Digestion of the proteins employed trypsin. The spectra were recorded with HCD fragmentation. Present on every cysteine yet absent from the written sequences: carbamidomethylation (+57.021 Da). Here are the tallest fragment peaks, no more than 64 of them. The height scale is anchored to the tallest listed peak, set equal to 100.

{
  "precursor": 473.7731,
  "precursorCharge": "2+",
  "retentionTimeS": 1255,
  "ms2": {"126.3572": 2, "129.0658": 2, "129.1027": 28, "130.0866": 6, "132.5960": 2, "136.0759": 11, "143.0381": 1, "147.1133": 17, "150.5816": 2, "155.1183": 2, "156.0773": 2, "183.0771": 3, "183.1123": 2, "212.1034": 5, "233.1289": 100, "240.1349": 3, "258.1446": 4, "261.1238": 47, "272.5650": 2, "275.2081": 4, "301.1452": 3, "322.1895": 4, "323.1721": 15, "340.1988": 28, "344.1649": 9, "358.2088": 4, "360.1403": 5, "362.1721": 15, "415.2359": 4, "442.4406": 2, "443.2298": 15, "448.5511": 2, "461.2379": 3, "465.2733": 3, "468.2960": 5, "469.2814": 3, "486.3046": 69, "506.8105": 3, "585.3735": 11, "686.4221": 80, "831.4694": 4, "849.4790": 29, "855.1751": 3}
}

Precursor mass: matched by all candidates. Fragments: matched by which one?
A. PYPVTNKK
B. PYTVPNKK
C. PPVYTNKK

B fits best. b and y ions matched to peaks: 5 for A, 9 for B and 3 for C.

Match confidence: secure
Assigned peaks:
y1 147.1133
y2 275.2081
y4 486.3046
y5 585.3735
y6 686.4221
y7 849.4790
b2 261.1238
b3 362.1721
b4 461.2379
y1-H2O 129.1027
y1-NH3 130.0866
y4-H2O 468.2960
y4-NH3 469.2814
y7-H2O 831.4694
b3-H2O 344.1649
b4-H2O 443.2298
a2 233.1289
internal PN 212.1034
internal PNK 340.1988
immonium Y 136.0759